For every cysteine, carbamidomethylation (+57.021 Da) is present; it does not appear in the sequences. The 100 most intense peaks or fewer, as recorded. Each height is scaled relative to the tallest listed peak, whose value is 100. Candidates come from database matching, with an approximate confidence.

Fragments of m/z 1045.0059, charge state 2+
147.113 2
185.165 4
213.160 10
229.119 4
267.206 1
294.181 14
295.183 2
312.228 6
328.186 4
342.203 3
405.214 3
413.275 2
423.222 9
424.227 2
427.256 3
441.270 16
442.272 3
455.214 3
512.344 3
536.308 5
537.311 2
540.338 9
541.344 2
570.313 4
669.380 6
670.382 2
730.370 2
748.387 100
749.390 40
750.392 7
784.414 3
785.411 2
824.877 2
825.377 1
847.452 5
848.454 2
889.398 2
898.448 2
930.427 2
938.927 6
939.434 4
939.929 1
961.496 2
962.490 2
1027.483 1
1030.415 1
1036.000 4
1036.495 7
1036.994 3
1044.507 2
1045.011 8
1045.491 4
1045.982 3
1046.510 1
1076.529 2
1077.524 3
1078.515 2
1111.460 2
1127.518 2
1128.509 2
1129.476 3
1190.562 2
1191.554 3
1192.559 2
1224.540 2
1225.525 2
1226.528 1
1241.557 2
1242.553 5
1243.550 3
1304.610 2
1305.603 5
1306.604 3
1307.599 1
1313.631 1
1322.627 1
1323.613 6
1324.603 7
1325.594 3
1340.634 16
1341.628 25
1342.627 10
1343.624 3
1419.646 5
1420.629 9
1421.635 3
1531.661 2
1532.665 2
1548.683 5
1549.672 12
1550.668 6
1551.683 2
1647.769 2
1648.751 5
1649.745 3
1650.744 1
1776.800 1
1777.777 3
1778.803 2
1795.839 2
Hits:
#1 VIVEVEDNN(+0.98)DNVPDLEFK: 0.75
#2 VIVEVEDNNDN(+0.98)VPDLEFK: 0.10
#3 VIVEVEDN(+0.98)NDNVPDLEFK: 0.10
Protein: Protocadherin alpha-4 (PCDHA4, Q9UN74)
Taxon: Homo sapiens
Ions assigned, assuming the first:
147.113: y1
294.181: y2
423.222: y3
536.308: y4
748.387: y6
847.452: y7
961.496: y8
1076.529: y9
1191.554: y10
1305.603: y11
1420.629: y12
1549.672: y13
1648.751: y14
824.877: y14++
1777.777: y15
889.398: y15++
938.927: y16++
213.160: b2
312.228: b3
441.270: b4
540.338: b5
669.380: b6
784.414: b7
898.448: b8
1128.509: b10
1242.553: b11
1341.628: b12
1795.839: b16
405.214: y3-H2O
730.370: y6-H2O
1531.661: y13-H2O
1532.665: y13-NH3
930.427: y16-NH3++
1111.460: b10-NH3
1224.540: b11-H2O
1225.525: b11-NH3
1323.613: b12-H2O
1324.603: b12-NH3
1778.803: b16-NH3
185.165: a2
413.275: a4
512.344: a5
1313.631: a12
1036.000: prec-H2O++
1036.495: prec-NH3++
229.119: internal VE
328.186: internal VEV
342.203: internal IVE
455.214: internal PDLE
295.183: y2 13C
424.227: y3 13C
442.272: b4 13C
537.311: y4 13C
541.344: b5 13C
670.382: b6 13C
749.390: y6 13C
750.392: y6 13C2
785.411: b7 13C
825.377: y14++ 13C
848.454: y7 13C
939.434: y16++ 13C
939.929: y16++ 13C2
1036.994: prec-NH3++ 13C
1077.524: y9 13C
1192.559: y10 13C
1226.528: b11-NH3 13C
1243.550: b11 13C
1306.604: y11 13C
1307.599: y11 13C2
1342.627: b12 13C
1343.624: b12 13C2
1421.635: y12 13C
1550.668: y13 13C
1551.683: y13 13C2
1649.745: y14 13C
1650.744: y14 13C2

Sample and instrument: The sample analysed here came from Homo sapiens. enzyme=trypsin. Precursor fragmentation: HCD.